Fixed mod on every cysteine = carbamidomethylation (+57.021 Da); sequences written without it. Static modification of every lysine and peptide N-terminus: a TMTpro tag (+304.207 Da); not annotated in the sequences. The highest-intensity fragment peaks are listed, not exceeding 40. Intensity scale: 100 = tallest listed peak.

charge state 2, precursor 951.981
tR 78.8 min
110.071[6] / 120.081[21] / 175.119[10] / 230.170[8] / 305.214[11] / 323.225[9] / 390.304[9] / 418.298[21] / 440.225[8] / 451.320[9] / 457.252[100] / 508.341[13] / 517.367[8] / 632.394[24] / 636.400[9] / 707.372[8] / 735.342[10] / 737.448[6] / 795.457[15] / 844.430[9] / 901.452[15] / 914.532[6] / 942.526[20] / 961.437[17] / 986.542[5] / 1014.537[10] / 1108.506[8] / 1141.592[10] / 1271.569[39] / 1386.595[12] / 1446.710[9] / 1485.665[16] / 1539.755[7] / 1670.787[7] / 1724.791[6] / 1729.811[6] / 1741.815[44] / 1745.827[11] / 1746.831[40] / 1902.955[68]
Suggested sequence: LVDYFPEYDGPQR 99%
Calculated mass: 1901.9484 Da; Bond coverage: 8 of 12; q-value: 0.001; Termini: one end was not made by the enzyme; Order not shown by the fragments: P6-E7, Y8-D9, G10-Q12
Assignments: 120.08 (immonium F), 175.12 (y_1), 305.21 (whole tag), 390.30 (a_1), 418.30 (b_1), 440.23 (y_4-NH3), 457.25 (y_4), 517.37 (b_2), 632.39 (b_3), 735.34 (y_6), 795.46 (b_4), 914.53 (a_5), 942.53 (b_5), 961.44 (y_8), 1108.51 (y_9), 1271.57 (y_10), 1386.60 (y_11), 1446.71 (b_9), 1485.67 (y_12), 1902.96 (precursor)

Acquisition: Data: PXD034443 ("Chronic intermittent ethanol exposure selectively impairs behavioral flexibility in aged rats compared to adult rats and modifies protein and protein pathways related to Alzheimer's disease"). The sample was sourced from Rattus norvegicus. Conditions of this sample: material: hippocampus; time: young adult (8 weeks old at start); tmt mix: ethanol gavage and water gavage rats; fraction: 22. The protein sample was treated with trypsin for digestion. Instrument of acquisition: Q Exactive HF.